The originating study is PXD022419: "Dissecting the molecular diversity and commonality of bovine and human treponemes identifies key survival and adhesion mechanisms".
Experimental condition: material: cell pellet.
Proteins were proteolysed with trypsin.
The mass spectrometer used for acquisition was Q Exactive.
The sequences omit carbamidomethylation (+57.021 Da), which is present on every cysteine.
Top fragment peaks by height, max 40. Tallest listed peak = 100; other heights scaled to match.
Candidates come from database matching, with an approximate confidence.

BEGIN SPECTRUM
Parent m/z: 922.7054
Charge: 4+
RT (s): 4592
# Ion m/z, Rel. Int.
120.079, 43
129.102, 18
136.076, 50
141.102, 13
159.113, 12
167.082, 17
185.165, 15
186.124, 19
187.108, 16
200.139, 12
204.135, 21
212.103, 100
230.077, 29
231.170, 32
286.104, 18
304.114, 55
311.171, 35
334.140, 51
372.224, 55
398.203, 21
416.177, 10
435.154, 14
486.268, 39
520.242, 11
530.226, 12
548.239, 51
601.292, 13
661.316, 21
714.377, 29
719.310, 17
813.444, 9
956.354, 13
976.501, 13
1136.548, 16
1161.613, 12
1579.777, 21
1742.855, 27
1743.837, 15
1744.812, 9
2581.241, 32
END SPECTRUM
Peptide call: TSDMLIFADIPNVSVDNIYTTTDGKYVLDNPAGK
Conf.: 90%
Other possibilities: none found
Mods: none | Molecular formula: C163H255N39O56S | Calculated mass: 3686.8026 Da | Explained intensity: 83% | Backbone bonds with an ion: 15 of 33 | Source protein: Sugar ABC transporter substrate-binding protein (FUT82_05780, A0AAE6M7A2) | Residues: 201-234
Annotated peaks:
120.079  imm(F)
129.102  y1-18
136.076  imm(Y)
186.124  y2-18
187.108  y2-17
204.135  y2
212.103  internal PN
230.077  internal DN
286.104  b3-18
304.114  b3
311.171  internal PNV
334.140  internal FAD
372.224  y4
398.203  internal PNVS
416.177  internal SVDN
435.154  b4
486.268  y5
520.242  a5
530.226  b5-18
548.239  b5
601.292  y6
661.316  b6
714.377  y7
813.444  y8
976.501  y9
1161.613  y11
1579.777  y15
1742.855  y16
2581.241  y24